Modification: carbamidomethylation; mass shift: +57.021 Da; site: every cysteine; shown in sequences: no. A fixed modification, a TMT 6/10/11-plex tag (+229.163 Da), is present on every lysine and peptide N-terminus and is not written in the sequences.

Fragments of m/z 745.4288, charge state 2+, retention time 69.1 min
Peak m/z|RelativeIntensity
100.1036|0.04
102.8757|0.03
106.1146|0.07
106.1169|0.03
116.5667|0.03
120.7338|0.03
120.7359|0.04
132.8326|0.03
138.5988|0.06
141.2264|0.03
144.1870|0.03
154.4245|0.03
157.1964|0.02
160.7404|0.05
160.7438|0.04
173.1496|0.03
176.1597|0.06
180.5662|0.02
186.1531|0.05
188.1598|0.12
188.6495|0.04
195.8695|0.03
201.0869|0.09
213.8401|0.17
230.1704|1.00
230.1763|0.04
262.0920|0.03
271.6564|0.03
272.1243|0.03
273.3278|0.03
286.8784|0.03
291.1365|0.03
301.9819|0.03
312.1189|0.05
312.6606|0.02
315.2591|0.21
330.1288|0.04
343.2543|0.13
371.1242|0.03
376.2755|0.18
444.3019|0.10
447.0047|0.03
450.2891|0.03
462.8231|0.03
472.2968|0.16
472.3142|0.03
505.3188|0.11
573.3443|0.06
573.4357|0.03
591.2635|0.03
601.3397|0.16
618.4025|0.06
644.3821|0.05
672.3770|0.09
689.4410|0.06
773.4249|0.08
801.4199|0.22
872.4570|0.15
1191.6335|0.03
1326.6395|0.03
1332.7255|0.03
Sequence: IEEAEAIEK (confidence 0.99)
Mods: only the fixed ones
Molecular formula: C60[13C]8H114N12[15N]2O22
Theoretical neutral mass: 1488.8441 Da
Intensity explained: 64%
Bonds covered: 8 of 8
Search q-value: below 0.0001
Taxon: Drosophila melanogaster
Neutral mass: 1488.843 Da
Order not fixed by the main ion series: none
Labelled peaks: 230.1704 (whole tag), 272.1243 (int(AEA)), 312.1189 (int(EEA-H2O)), 315.2591 (a1), 330.1288 (int(EEA)), 343.2543 (b1), 376.2755 (y1), 444.3019 (a2), 472.2968 (b2), 505.3188 (y2), 573.3443 (a3), 601.3397 (b3), 618.4025 (y3), 644.3821 (a4), 672.3770 (b4), 689.4410 (y4), 773.4249 (a5), 801.4199 (b5), 872.4570 (b6)

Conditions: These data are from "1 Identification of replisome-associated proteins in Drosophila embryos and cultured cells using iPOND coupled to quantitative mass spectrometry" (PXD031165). Taxon: Drosophila melanogaster. Sample conditions: material: whole embryos; time: 3-5 h after egg laying (post-MZT); extract: iPOND streptavidin pull-down of EdU-labelled nascent chromatin; multiplexed conditions: EdU pulse and thymidine chase replicates. Protease for the digest: trypsin. Ion dissociation was performed by HCD.